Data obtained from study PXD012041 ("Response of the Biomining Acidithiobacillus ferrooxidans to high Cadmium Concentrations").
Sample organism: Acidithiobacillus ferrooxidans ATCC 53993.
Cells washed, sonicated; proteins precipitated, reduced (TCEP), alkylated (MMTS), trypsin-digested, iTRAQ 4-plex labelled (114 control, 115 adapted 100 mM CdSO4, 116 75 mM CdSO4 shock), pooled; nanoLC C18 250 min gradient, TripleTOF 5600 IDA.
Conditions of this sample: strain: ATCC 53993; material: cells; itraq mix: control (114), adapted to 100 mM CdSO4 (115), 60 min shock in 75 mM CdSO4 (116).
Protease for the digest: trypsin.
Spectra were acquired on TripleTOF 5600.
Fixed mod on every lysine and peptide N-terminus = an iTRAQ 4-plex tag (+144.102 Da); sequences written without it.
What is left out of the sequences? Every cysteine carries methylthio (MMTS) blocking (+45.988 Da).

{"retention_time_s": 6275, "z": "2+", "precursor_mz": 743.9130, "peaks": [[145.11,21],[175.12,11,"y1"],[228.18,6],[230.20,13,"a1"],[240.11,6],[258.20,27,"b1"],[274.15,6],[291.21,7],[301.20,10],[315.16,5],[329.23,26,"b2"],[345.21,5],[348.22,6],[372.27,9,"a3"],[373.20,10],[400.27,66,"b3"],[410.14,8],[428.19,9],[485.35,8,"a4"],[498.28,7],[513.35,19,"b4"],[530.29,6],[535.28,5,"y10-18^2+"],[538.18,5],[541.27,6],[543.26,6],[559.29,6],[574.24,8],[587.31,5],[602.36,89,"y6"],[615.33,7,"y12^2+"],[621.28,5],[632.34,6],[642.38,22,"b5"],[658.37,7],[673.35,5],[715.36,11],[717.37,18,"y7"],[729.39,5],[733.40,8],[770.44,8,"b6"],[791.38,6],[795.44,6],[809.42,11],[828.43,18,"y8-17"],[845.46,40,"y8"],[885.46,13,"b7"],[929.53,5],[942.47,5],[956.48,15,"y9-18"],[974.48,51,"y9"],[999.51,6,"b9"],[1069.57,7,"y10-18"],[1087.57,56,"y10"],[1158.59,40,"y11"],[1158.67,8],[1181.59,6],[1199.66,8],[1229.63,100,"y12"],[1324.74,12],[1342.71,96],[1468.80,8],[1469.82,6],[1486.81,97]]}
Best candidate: LAALEQDGGSLLR
Conf.: confident
Molecular formula: C61[13C]3H111N18[15N]O21 | Theoretical neutral mass: 1485.8273 Da | Mass error: -10.6 ppm | Intensity explained: 59% | Species: Acidithiobacillus ferrooxidans